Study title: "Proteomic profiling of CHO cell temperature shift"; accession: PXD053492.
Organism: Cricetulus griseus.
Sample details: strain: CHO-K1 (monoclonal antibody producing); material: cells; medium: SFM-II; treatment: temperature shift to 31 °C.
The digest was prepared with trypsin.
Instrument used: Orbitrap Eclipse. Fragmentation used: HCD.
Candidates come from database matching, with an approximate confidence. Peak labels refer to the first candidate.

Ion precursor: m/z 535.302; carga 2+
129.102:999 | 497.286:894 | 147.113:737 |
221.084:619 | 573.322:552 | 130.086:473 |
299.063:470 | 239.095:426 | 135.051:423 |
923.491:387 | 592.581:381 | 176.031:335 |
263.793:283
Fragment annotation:
y_1 +K: 147.113
y_5: 573.322
b_4: 497.286
b_8: 923.491
y_1-H2O: 129.102
y_1-NH3: 130.086
Assignment: KRPDPDTLK (confidence 90%)
Calculated monoisotopic mass: 1068.5928 Da | Matched intensity: 58% | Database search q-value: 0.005 | Taxon: Cricetulus griseus | Residues the ladder does not order: K1-D4, P5-L8